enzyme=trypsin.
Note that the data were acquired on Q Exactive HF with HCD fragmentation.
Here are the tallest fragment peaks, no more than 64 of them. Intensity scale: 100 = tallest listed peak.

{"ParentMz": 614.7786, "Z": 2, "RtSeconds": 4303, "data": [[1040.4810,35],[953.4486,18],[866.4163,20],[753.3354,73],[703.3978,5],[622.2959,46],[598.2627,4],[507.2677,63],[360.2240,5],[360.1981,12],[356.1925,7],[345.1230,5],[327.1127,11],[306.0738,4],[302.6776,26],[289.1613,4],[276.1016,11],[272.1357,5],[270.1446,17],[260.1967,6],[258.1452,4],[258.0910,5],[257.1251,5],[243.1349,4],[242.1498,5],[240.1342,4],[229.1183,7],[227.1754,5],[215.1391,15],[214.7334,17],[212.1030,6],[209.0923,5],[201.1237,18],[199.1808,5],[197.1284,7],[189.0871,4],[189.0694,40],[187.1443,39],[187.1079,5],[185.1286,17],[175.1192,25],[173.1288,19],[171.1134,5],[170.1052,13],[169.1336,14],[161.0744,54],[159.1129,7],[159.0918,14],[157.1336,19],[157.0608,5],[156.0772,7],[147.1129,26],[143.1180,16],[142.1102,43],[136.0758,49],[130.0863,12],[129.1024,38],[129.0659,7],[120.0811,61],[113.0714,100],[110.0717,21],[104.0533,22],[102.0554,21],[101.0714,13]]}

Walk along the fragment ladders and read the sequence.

A neutral mass of 1227.543 Da follows from the precursor at m/z 614.7786 with charge 2+.

For the y series, read from the C-terminus and start from water plus a proton (19.018):
y1 175.1192: +156.1014 = R
y2 289.1613: +114.0421 = N
y3 360.1981: +71.0368 = A
y4 507.2677: +147.0696 = F
y5 622.2959: +115.0282 = D
y6 753.3354: +131.0395 = M
y7 866.4163: +113.0809 = L/I
y8 953.4486: +87.0323 = S
y9 1040.4810: +87.0324 = S
How far from the last y ion to MH+? 188.07 = perhaps G + M, or S + T (order unknown)

b series, N-terminal residue first, counted from a proton (1.007):
b2 189.0694: +188.0621 = perhaps G + M, or S + T (order unknown)
b3 276.1016: +87.0322 = S

What the steps support is [188.0621 Da]SSLMDFANR; they leave the rest open. L stands for leucine or isoleucine, which have the same mass.

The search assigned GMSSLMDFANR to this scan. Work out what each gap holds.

GM accounts for the 188.0621 gap (calc. 188.062).
Whole peptide: calculated 1227.538 Da, measured 1227.543.

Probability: 99%
Peak annotations: y6 = 753.3354, y4 = 507.2677, immonium F = 120.0811, a2 = 161.0744, y5 = 622.2959, b2 = 189.0694, y9 = 1040.4810, y1 = 175.1192, immonium M = 104.0533, y7 = 866.4163, internal SL-CO = 173.1288, y8 = 953.4486, internal SL = 201.1237, y3 = 360.1981, b3 = 276.1016, y2-NH3 = 272.1357, b4-H2O = 345.1230, b3-H2O = 258.0910, y2 = 289.1613